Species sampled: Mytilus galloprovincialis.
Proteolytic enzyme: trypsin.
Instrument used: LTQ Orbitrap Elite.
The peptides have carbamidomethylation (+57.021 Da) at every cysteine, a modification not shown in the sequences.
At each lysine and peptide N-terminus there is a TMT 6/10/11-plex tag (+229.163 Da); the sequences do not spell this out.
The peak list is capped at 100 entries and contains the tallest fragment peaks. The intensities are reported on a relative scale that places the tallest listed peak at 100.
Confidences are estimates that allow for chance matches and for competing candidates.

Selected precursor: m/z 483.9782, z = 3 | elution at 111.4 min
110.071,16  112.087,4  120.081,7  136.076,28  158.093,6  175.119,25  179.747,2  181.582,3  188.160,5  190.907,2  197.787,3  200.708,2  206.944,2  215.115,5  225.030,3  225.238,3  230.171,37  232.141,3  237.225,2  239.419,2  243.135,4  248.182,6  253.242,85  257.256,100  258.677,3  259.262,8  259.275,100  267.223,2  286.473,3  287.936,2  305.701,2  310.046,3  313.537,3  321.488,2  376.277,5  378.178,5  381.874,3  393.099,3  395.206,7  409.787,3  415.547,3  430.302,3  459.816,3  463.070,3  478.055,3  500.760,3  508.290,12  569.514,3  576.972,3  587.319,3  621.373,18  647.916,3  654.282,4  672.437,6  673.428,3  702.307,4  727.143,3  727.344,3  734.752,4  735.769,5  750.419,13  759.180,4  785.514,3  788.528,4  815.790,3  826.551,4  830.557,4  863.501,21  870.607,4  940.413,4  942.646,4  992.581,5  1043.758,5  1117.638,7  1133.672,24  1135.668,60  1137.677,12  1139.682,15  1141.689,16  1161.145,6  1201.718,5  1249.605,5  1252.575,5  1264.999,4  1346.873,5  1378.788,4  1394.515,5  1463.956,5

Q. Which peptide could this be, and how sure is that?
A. KLELLYGR
Estimated probability: 0.99

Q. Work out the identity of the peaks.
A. imm. R-NH3 112.09, imm. Y 136.08, y1-NH3 158.09, y1 175.12, y2-NH3 215.12, intact tag 230.17, y2 232.14, y3-NH3 378.18, y3 395.21, y4 508.29, y5 621.37, y6 750.42, y7 863.50, b4 942.65

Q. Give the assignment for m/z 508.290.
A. Ion y4 is the peak at m/z 508.290: the last 4 residues (LYGR), charge 1+.

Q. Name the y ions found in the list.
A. y1, y2, y3, y4, y5, y6 and y7.